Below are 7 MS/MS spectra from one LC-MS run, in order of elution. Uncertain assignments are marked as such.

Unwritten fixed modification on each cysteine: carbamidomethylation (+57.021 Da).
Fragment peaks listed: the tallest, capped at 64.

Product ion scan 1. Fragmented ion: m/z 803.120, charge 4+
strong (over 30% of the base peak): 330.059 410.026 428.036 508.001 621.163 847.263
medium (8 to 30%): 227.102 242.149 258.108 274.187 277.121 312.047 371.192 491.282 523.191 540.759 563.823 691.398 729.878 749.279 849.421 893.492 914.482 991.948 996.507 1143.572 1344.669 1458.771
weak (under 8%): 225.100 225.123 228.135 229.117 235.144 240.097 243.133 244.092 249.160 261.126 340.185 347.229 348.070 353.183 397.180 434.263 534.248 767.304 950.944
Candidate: SHS[Phospho]NDPELQEYLEQLGEHQTTSIGSSLK with an M+2 precursor
P(correct): 0.75
Also possible: S[Phospho]HSNDPELQEYLEQLGEHQTTSIGSSLK with an M+2 precursor, 0.15
The peaks do not settle the modification site.
Protein's organism: Klebsiella pneumoniae
Peak annotations (top candidate): 225.100 = b2 | 340.185 = int(PEL) | 347.229 = y3 | 353.183 = int(ELQ-H2O) | 371.192 = int(ELQ) | 434.263 = y4 | 491.282 = y5 | 523.191 = b5-H3PO4 | 621.163 = b5 | 691.398 = y7 | 749.279 = b7-H3PO4 | 847.263 = b7 | 849.421 = y16-NH3^2 | 893.492 = y9 | 914.482 = y17^2 | 1344.669 = y13

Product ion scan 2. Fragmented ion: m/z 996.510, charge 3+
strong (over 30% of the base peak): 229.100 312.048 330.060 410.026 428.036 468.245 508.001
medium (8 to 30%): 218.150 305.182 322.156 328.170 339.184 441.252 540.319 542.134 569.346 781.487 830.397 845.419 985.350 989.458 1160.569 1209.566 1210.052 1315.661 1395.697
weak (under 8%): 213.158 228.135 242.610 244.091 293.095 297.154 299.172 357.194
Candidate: KPMVLVILDGYGYREDQQDNAIYSAK with an M+1 precursor
P(correct): 0.90
Formula: C133H208N34O42S | Order taken from the database: K1-M3, V4-L5, V6-I7, L8-D9, G10-I22, A25-K26
Peak annotations: 218.150 = y2 | 299.172 = int(NAI) | 305.182 = y3 | 328.170 = int(PMV) | 339.184 = b3-H2O | 357.194 = b3 | 441.252 = int(PMVL) | 468.245 = y4 | 540.319 = int(PMVLV) | 569.346 = b5 | 781.487 = b7 | 989.458 = y17^2 | 1209.566 = y21^2 | 1315.661 = y23^2

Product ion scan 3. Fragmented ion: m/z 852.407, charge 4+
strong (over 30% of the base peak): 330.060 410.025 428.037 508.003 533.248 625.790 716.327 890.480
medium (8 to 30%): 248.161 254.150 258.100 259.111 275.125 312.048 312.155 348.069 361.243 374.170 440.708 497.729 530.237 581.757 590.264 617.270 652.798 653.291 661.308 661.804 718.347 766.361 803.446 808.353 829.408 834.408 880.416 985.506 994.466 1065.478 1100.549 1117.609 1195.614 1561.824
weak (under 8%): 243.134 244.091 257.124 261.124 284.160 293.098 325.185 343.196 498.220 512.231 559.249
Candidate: HHQTYVNNANAALES[Phospho]LPEFANLSAEELITK with an M+2 precursor
P(correct): 0.70
Also possible: HHQTYVNNAN[Deamidated]AALES[Phospho]LPEFANLSAEELITK with an M+1 precursor, 0.15
The extra dalton could be deamidation or an isotope peak.
Peak annotations (top candidate): 248.161 = y2 | 257.124 = int(ANA) | 275.125 = b2 | 361.243 = y3 | 374.170 = int(PEF) | 440.708 = b7^2 | 497.729 = b8^2 | 530.237 = int(HQTY) | 533.248 = b9^2 | 559.249 = int(PEFAN) | 581.757 = b10-NH3^2 | 590.264 = b10^2 | 617.270 = b11-NH3^2 | 625.790 = b11^2 | 652.798 = b12-NH3^2 | 661.308 = b12^2 | 661.804 = b12^2 13C | 766.361 = b6 | 803.446 = y7 | 880.416 = b7 | 890.480 = y8 | 994.466 = b8 | 1065.478 = b9 | 1117.609 = y10 | 1561.824 = y14

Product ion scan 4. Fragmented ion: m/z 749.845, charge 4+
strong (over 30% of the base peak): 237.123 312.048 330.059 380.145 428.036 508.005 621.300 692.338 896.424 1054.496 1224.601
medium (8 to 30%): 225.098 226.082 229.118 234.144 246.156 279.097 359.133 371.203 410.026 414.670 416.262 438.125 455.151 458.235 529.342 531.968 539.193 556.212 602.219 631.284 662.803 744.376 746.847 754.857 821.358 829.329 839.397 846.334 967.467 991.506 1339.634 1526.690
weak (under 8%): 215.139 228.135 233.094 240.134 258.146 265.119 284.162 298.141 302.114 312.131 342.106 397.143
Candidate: QNGDGFGTSLTYDIWDGISAGFAYSHSK with an M+2 precursor
P(correct): 0.90
Formula: C134H188N34O45 | Order taken from the database: Q1-W15, G17-I18, S27-K28
Peak annotations: 215.139 = int(LT) | 225.098 = b2-H2O | 226.082 = b2-NH3 | 229.118 = int(DI) | 234.144 = y2 | 237.123 = int(TY-CO) | 240.134 = int(GIS-H2O) | 258.146 = int(GIS) | 265.119 = int(TY) | 279.097 = int(YD) | 302.114 = int(WD) | 312.131 = int(SHS) | 359.133 = int(WDG) | 371.203 = y3 | 380.145 = int(TYD) | 397.143 = b4-H2O | 455.151 = b5-NH3 | 458.235 = y4 | 602.219 = b6-NH3 | 621.300 = y5 | 692.338 = y6 | 839.397 = y7 | 846.334 = b9-H2O | 896.424 = y8 | 967.467 = y9 | 1054.496 = y10 | 1224.601 = y12 | 1339.634 = y13

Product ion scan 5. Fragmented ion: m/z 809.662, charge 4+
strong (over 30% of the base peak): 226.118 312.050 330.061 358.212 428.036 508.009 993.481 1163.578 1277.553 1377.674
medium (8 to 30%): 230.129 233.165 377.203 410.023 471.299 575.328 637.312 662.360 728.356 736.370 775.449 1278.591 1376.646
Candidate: AWIEHVQEVAPQPLFIVAEYWSHEVEK with an M+1 precursor
P(correct): 0.60
Peak annotations: 230.129 = a2 | 358.212 = int(PLF) | 471.299 = int(PLFI) | 637.312 = b5 | 728.356 = y6 | 736.370 = b6 | 993.481 = b8 | 1163.578 = b10 | 1376.646 = y11

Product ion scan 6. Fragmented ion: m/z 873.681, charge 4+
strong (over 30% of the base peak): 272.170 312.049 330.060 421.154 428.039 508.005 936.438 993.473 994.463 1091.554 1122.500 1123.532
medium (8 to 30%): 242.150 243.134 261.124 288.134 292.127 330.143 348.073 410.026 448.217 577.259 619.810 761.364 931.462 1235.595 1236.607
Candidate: DADGNVLVHGIFASVPYCVQLLEGPYVETDGR with an M+1 precursor
P(correct): 0.90
Formula: C155H236N40O50S | Order taken from the database: D1-I11, A13-L21, P25-V27, T29-R32
Peak annotations: 330.143 = y3-NH3 | 421.154 = int(PYC) | 448.217 = y4 | 577.259 = y5 | 619.810 = b12^2 | 761.364 = int(PYCVQL) | 936.438 = y8 | 993.473 = y9 | 1091.554 = b11 | 1122.500 = y10 | 1235.595 = y11 | 1236.607 = y11 13C

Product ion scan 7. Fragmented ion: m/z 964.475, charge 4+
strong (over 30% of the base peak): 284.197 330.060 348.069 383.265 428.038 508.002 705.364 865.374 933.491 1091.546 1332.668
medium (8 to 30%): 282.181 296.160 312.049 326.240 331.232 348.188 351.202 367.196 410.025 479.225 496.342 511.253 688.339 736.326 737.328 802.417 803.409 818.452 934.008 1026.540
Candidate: DGKPVTVTVELQQSNQTQVDSSTIFNGIEGAEMSNK with an M+3 precursor
P(correct): 0.50
Peak annotations: 348.188 = y3 | 479.225 = y4 | 736.326 = y7 | 737.328 = y7 13C | 865.374 = y8 | 1026.540 = b10

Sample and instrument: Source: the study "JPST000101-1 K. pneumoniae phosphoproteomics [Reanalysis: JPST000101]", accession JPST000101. The sample was taken from Klebsiella pneumoniae. Phosphoproteomics of bacteria using a phosphopeptide enrichment protocol designed to identify over 1000 phosphopeptides from a single bacterial sample, used to define serine/threonine phosphorylation motifs. Experimental condition: extract: phosphopeptide enrichment. Proteins were digested with trypsin. What were the spectra measured on? TripleTOF 5600.